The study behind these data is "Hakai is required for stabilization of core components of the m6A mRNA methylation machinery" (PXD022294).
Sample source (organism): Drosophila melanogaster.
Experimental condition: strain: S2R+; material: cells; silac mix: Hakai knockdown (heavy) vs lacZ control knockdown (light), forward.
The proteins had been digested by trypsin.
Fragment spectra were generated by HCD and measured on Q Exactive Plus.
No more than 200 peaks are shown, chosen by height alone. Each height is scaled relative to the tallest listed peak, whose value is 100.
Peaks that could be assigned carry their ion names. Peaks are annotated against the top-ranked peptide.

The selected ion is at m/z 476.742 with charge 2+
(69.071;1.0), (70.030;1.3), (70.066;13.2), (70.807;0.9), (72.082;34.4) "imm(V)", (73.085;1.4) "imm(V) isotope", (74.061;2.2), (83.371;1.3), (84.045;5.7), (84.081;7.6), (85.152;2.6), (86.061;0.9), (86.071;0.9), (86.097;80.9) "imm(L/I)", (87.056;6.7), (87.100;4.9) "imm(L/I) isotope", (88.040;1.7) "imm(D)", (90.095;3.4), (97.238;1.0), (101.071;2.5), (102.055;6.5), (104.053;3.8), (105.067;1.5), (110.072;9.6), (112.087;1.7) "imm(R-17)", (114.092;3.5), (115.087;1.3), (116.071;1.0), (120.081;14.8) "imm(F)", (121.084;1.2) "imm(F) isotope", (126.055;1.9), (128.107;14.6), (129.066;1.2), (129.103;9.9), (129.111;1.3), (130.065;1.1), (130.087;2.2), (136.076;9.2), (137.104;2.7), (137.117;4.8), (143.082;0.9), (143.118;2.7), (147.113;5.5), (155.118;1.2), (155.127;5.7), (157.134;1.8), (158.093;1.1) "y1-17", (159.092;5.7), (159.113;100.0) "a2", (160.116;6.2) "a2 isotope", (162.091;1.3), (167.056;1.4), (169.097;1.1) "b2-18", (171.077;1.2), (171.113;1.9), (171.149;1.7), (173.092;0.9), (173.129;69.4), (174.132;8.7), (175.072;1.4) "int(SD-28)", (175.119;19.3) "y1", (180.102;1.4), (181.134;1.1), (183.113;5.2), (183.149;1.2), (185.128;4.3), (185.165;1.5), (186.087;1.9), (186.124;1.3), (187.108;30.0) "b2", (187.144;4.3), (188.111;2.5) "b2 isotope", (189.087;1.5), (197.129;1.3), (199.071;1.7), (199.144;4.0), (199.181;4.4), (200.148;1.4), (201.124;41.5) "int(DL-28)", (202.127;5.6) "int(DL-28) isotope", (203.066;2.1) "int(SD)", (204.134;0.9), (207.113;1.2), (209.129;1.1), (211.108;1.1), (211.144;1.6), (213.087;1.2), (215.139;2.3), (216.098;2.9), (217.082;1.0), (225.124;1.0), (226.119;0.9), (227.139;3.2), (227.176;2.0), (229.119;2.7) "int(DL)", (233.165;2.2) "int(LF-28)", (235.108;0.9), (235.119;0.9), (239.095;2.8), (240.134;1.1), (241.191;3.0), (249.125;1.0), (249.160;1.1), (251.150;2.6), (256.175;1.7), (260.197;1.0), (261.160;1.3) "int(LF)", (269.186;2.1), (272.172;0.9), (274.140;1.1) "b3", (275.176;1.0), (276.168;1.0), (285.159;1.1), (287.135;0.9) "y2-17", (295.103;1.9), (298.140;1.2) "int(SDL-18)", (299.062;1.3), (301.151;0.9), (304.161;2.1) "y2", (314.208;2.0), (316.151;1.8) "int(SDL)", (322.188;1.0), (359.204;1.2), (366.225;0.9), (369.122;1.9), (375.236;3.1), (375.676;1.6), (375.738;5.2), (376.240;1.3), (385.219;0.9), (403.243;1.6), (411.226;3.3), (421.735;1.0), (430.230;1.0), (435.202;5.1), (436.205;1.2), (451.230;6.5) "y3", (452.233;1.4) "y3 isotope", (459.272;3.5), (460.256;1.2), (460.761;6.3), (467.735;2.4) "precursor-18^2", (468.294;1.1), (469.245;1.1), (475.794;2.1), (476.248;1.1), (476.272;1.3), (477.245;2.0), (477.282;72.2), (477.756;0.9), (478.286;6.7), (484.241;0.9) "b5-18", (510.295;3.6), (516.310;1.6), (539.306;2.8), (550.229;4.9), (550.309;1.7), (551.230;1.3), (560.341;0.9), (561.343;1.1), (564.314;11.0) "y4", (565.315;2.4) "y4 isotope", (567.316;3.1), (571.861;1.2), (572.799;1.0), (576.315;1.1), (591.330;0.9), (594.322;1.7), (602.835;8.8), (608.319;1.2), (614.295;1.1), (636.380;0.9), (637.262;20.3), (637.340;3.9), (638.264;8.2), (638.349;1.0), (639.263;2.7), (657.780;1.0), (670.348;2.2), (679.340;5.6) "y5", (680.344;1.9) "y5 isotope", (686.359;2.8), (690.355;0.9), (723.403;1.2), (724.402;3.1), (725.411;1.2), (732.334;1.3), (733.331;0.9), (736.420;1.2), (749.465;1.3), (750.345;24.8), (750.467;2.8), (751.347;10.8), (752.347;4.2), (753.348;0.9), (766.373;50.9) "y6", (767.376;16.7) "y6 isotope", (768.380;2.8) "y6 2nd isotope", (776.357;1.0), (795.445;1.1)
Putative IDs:
  SVSDLFQ(deam)R 99%
Mods: deamidation on Q7
Share of listed intensity explained: 44%
Backbone bonds with an ion: 6 of 7
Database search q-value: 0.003
Neutral mass: 951.469 Da